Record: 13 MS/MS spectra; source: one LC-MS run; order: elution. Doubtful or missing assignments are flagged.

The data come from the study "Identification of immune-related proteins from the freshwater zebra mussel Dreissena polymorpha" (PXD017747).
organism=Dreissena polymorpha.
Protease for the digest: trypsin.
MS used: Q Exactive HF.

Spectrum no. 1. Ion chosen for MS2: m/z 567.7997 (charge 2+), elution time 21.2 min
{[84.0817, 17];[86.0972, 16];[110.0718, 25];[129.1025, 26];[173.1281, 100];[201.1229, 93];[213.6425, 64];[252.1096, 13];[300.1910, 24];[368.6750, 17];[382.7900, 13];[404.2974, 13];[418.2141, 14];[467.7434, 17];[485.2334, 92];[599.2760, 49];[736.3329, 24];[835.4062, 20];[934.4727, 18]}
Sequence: SIVVHNPD(-18.01)GSK (low, 60%) / SIVVHNPDGS(-18.01)K (very low, 25%)
Peaks accounted for (first sequence):
84.08  imm(K-NH3)
86.10  imm(L/I)
110.07  imm(H)
129.10  y1-H2O
173.13  a2
201.12  b2
252.11  int. HN
300.19  b3
368.68  y7^2
467.74  y9^2
485.23  y5
599.28  y6
736.33  y7
835.41  y8
934.47  y9

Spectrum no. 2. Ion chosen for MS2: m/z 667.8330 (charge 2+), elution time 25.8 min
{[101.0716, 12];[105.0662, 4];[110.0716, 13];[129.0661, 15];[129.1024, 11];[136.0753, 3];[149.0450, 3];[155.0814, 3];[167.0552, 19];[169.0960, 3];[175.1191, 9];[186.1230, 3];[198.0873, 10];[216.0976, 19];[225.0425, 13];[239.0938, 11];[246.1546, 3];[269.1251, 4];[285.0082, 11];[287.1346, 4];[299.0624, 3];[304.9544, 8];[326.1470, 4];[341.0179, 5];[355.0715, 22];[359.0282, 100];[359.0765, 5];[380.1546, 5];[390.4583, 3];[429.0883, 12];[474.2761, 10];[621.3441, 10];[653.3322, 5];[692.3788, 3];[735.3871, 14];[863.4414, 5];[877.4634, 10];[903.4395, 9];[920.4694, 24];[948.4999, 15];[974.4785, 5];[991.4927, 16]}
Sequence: GASQAGQNFGK(+43.01)AR (high, 90%)
Elemental formula: C54H87N21O19 | Explained intensity: 37% | Cleavages seen: 10 of 12
Peaks accounted for:
101.07  a2
129.07  b2
175.12  y1
198.09  b3-H2O
216.10  b3
246.15  y2
269.13  int. ASQ-H2O
287.13  int. ASQ
326.15  b4-H2O
474.28  y4
621.34  y5
735.39  y6
863.44  y7
903.44  y8-NH3
920.47  y8
974.48  y9-NH3
991.49  y9

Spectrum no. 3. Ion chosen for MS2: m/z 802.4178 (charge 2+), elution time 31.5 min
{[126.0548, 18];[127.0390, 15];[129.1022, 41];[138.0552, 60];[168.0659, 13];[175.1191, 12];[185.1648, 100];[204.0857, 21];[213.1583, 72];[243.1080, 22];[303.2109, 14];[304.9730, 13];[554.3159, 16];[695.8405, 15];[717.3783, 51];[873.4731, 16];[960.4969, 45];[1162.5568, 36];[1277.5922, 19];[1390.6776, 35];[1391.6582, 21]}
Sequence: IVLDSDSGVYGGHKR picked at isotope +1 (very high, 99%)
Elemental formula: C69H111N21O23 | Explained intensity: 66% | Cleavages seen: 9 of 14
Peaks accounted for:
175.12  y1
185.16  a2
213.16  b2
303.21  y2
554.32  y5
695.84  y13^2
717.38  y6
873.47  y8
960.50  y9
1162.56  y11
1277.59  y12
1390.68  y13

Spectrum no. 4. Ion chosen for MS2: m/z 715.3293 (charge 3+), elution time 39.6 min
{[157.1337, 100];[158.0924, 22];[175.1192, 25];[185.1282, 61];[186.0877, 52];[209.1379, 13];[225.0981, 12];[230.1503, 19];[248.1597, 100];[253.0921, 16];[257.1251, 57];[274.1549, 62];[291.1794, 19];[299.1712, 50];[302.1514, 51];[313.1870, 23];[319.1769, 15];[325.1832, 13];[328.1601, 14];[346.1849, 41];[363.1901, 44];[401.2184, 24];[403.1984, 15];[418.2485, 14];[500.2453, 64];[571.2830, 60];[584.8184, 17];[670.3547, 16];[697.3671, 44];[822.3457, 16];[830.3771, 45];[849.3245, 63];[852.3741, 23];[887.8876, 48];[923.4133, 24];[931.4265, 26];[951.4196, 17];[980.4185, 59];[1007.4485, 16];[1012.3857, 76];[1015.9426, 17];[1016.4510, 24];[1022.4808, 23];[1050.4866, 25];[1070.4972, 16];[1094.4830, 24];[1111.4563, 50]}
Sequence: IANAATQDSGVYTC(+57.02)VAHDTK, carrying a sodium ion in place of a proton (+21.982 Da) at an undetermined site (high, 90%)
Peaks accounted for:
157.13  a2
158.09  int. AN-CO
185.13  b2
186.09  int. AN
225.10  int. HD-CO
230.15  y2-H2O
248.16  y2
253.09  int. HD
257.13  int. ANA
299.17  b3
328.16  int. ANAA
363.19  y3
500.25  y4
571.28  y5
670.35  b7
830.38  y7
852.37  y15^2
887.89  y16^2
923.41  y17^2
931.43  y8
951.42  b10
980.42  y18^2
1007.45  y19-NH3^2
1015.94  y19^2
1016.45  y19^2 isotope
1022.48  a11
1050.49  b11
1094.48  y9

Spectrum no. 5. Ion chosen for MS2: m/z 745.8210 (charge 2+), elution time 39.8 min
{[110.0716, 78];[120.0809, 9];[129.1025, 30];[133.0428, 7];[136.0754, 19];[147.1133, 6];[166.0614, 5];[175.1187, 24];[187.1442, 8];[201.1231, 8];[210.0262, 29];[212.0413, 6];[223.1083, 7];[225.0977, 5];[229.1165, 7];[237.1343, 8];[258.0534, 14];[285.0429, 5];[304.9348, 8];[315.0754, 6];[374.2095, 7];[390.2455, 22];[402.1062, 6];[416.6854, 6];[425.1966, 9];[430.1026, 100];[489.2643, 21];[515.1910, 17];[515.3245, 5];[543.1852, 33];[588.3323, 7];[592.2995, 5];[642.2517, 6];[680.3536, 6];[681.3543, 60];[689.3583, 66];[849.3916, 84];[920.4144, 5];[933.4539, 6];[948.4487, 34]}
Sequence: C(+57.02)N(-17.03)GDLVC(+57.02)PSDKSR (moderate, 75%)
Peaks accounted for:
133.04  a1
175.12  y1
201.12  int. DL-CO
229.12  int. DL
258.05  b2
315.08  b3
390.25  y3
402.11  a4
416.69  y7-NH3^2
425.20  y7^2
430.10  b4
515.19  a5
543.19  b5
592.30  y5
642.25  b6
689.36  y6
849.39  y7
948.45  y8

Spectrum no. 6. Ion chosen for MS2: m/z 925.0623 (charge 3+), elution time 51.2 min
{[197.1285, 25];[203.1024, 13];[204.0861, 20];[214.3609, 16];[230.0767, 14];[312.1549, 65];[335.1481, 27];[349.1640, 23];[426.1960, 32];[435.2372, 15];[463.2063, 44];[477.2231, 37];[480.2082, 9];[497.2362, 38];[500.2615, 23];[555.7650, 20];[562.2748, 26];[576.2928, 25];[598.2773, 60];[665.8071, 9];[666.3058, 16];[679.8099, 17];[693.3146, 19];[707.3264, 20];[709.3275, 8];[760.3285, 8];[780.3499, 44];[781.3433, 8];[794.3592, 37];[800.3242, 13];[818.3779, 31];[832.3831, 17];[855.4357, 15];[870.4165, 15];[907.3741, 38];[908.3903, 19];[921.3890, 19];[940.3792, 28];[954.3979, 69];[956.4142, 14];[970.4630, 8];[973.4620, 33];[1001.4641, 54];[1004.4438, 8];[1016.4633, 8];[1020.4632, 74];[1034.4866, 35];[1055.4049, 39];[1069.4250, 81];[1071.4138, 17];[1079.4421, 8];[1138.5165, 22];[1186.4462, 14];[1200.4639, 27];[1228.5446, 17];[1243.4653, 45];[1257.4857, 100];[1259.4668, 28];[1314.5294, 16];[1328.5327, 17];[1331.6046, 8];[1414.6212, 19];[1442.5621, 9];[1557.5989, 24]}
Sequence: TTC(+57.02)GTKEEIPVDNAGMDC(+71.04)SMVQC(+57.02)R (moderate, 75%)
Peaks accounted for:
203.10  b2
312.15  int. PVD
335.15  y2
426.20  int. PVDN
463.21  y3
497.24  int. PVDNA
562.27  y4
666.31  b12^2
693.31  y5
760.33  b7-H2O
780.35  y6
907.37  b8
954.40  y7
1020.46  b9
1069.43  y8
1200.46  y9
1257.49  y10
1328.53  y11
1331.60  b12
1442.56  y12
1557.60  y13

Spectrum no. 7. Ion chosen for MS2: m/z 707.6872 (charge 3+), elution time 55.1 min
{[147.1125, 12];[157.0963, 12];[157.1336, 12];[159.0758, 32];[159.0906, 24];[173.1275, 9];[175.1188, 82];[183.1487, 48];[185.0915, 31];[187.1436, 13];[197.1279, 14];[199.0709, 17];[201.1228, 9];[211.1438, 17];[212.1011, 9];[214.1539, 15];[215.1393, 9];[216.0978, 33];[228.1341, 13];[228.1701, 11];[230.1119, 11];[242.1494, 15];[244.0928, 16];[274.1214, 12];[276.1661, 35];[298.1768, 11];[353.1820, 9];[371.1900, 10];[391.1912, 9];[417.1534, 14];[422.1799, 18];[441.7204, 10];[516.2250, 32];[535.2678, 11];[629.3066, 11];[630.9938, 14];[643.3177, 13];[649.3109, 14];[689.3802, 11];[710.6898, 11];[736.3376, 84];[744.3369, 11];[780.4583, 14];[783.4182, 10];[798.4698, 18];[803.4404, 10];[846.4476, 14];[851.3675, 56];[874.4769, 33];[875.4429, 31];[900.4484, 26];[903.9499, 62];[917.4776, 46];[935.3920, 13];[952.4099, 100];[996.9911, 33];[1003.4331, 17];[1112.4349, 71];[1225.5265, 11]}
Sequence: VKEQLISPLC(+57.02)TDSNLC(+57.02)SR picked at isotope +1 (very high, 99%)
Elemental formula: C87H150N26O31S2 | Explained intensity: 40% | Cleavages seen: 11 of 17
Peaks accounted for:
175.12  y1
211.14  b2-NH3
228.17  b2
298.18  int. ISP
353.18  int. EQL-H2O
371.19  int. EQL
422.18  y3
535.27  y4
649.31  y5
736.34  y6
780.46  b7-H2O
798.47  b7
851.37  y7
935.39  y8-NH3
952.41  y8
1112.43  y9
1225.53  y10

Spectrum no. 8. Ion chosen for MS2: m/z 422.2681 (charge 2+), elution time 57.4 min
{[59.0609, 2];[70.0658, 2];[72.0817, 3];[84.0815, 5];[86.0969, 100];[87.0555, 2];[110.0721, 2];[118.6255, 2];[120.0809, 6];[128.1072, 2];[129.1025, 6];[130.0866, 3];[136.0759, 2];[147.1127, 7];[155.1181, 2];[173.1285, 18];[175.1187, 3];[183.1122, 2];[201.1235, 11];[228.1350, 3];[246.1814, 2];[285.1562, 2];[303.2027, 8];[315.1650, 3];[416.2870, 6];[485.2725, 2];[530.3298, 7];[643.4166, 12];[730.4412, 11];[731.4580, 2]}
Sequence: (+43.01)-ALSLGLVK (moderate, 75%)
Peaks accounted for:
72.08  imm(V)
84.08  imm(K-NH3)
86.10  imm(L/I)
87.06  a1
129.10  y1-H2O
130.09  y1-NH3
147.11  y1
173.13  int. LS-CO
183.11  int. LS-H2O
201.12  int. LS
228.14  b2
246.18  y2
315.17  b3
416.29  y4
485.27  b5

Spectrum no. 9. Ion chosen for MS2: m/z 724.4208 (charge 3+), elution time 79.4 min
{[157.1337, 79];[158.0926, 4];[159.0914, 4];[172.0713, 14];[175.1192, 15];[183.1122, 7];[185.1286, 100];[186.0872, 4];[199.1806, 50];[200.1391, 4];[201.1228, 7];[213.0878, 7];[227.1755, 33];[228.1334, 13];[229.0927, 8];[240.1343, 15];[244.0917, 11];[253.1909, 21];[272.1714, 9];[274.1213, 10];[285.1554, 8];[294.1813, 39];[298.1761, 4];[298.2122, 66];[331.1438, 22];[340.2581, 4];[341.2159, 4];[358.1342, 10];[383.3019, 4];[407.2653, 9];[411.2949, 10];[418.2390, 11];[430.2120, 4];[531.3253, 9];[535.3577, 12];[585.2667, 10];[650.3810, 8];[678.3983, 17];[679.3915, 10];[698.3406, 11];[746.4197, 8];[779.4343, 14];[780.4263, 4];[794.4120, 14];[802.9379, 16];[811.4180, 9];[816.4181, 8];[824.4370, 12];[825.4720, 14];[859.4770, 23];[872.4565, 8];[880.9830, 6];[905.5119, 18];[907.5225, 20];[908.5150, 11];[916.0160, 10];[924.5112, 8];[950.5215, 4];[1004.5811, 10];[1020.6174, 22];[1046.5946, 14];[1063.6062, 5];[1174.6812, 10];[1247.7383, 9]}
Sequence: unassigned

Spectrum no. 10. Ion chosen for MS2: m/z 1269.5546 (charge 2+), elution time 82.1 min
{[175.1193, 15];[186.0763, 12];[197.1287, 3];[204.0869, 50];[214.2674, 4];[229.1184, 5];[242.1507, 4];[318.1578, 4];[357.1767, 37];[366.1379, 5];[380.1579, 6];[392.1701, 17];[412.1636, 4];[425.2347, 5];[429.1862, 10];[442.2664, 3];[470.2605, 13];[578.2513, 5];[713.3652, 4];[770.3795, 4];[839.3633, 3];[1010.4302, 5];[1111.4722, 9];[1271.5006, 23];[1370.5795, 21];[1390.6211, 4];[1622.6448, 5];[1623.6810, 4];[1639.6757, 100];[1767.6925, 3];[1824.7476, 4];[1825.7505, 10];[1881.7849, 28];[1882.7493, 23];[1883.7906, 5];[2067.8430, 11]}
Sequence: GALDIWGGQPGDVC(+57.02)TGNNFWGC(+57.02)R picked at isotope +1 (very high, 98%)
Elemental formula: C109H157N33O34S2 | Explained intensity: 72% | Cleavages seen: 15 of 22
Peaks accounted for:
175.12  y1
229.12  int. LD
242.15  b3
357.18  b4
392.17  y3
429.19  int. WGGQ
442.27  a5
470.26  b5
578.25  y4
713.37  b7
770.38  b8
839.36  y6
1010.43  y8
1111.47  y9
1271.50  y10
1370.58  y11
1622.64  y14-NH3
1639.68  y14
1824.75  y16
1825.75  y16 isotope
1881.78  y17
2067.84  y18

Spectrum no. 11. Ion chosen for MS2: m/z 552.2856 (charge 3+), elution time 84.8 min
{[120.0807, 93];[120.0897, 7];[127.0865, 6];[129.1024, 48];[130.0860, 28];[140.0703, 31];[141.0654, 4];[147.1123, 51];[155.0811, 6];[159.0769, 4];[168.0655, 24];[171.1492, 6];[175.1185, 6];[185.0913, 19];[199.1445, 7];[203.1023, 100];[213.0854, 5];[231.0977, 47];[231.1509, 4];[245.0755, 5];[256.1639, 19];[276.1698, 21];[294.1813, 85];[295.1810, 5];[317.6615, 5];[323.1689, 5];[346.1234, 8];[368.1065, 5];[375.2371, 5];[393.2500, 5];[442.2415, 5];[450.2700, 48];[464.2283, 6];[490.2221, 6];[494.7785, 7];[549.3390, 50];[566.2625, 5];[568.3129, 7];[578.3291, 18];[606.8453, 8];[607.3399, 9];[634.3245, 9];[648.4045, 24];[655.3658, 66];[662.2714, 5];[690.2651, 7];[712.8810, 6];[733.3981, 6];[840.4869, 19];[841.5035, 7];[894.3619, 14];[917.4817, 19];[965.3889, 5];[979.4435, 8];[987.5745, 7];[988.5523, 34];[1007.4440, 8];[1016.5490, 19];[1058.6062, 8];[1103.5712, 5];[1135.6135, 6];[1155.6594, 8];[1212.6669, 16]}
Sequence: no confident match

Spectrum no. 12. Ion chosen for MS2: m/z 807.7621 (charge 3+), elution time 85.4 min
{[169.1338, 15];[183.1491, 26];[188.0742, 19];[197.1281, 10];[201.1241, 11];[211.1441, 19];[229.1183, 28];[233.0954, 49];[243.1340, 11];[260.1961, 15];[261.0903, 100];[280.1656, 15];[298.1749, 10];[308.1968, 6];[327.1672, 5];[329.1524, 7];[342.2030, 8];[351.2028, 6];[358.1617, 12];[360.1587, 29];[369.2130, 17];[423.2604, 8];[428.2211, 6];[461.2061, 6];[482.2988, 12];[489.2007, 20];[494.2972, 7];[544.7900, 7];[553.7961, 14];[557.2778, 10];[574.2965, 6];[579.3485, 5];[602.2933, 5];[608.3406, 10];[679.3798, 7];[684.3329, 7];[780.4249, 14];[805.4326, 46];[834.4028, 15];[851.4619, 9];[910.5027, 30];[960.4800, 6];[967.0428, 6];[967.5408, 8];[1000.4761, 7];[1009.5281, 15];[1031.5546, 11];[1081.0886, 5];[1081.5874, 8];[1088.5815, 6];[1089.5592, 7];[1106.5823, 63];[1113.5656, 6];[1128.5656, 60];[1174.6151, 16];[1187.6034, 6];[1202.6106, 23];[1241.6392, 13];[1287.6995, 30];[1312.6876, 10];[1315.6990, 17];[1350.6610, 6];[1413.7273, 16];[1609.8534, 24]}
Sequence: unknown

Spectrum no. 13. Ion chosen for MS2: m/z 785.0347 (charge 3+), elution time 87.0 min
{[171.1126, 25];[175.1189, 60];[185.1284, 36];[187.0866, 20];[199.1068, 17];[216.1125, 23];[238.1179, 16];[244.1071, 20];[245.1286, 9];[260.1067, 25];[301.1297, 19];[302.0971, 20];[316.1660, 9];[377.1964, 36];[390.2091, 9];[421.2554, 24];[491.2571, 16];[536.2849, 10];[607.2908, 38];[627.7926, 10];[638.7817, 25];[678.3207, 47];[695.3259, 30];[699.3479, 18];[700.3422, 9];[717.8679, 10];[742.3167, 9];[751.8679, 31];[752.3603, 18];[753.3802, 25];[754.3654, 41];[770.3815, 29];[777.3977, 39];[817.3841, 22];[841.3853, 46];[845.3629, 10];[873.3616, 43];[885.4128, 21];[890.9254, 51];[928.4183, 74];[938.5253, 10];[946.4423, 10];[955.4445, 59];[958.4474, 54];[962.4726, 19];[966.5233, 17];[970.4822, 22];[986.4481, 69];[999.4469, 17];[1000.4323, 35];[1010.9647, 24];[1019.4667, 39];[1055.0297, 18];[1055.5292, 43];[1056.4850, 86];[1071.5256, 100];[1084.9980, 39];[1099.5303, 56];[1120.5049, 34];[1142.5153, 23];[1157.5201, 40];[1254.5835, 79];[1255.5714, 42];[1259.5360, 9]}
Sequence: LAMQEFMILPTGASSFTEAMR with a sodium ion in place of a proton (+21.982 Da) (unlocalised) (high, 90%)
Peaks accounted for:
171.11  int. PT-CO
175.12  y1
185.13  b2
199.11  int. PT
260.11  int. MQ
316.17  b3
377.20  y3
607.29  y5
627.79  y12^2
742.32  b6
754.37  y6
841.39  y7
845.36  a7
873.36  b7
928.42  y8
946.44  y17-H2O^2
955.44  y17^2
958.45  a8
986.45  b8
999.45  y9
1010.96  y18-NH3^2
1019.47  y18^2
1056.49  y10
1085.00  y19^2
1099.53  b9
1120.50  y20^2
1157.52  y11
1254.58  y12